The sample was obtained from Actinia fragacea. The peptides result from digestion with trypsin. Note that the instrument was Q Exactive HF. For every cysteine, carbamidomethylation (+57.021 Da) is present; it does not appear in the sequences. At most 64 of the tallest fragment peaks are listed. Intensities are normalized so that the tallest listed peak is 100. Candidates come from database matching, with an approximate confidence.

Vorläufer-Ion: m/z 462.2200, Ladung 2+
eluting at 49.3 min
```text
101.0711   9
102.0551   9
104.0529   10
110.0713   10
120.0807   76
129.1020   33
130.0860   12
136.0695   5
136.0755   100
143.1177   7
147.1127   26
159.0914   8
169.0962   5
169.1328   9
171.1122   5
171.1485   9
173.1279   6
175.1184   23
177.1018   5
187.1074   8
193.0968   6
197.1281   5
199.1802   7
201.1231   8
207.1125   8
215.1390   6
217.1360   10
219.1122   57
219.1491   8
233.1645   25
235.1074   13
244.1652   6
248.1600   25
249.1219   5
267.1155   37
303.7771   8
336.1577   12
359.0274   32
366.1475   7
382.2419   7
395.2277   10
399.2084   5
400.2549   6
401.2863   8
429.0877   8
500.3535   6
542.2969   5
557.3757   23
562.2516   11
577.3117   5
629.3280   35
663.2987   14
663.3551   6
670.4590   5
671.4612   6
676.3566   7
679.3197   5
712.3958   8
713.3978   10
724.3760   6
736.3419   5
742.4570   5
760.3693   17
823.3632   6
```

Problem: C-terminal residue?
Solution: It is lysine (K).

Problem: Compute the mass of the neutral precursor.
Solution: 922.425 Da, obtained as 2 × (m/z − 1.00728).

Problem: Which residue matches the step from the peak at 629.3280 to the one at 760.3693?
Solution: Difference 131.0413, in line with methionine (M) (residue mass 131.0405).

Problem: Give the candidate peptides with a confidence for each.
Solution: YMSFFTK (almost certain)

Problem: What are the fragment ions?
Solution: 136.0755 (Y immonium); 120.0807 (F immonium); 267.1155 (a2); 629.3280 (y5); 129.1020 (y1-H2O); 147.1127 (y1); 248.1600 (y2); 760.3693 (y6); 130.0860 (y1-NH3); 104.0529 (M immonium); 395.2277 (y3); 366.1475 (int MSF); 542.2969 (y4)

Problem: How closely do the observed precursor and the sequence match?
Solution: With a calculated m/z of 462.2202, the error comes to -0.5 ppm.

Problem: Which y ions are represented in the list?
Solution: y1, y2, y3, y4, y5 and y6.

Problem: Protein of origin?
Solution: DNA sliding clamp PCNA (LOC116290834, A0A6P8HFP8, Actinia tenebrosa), residues 211 to 217.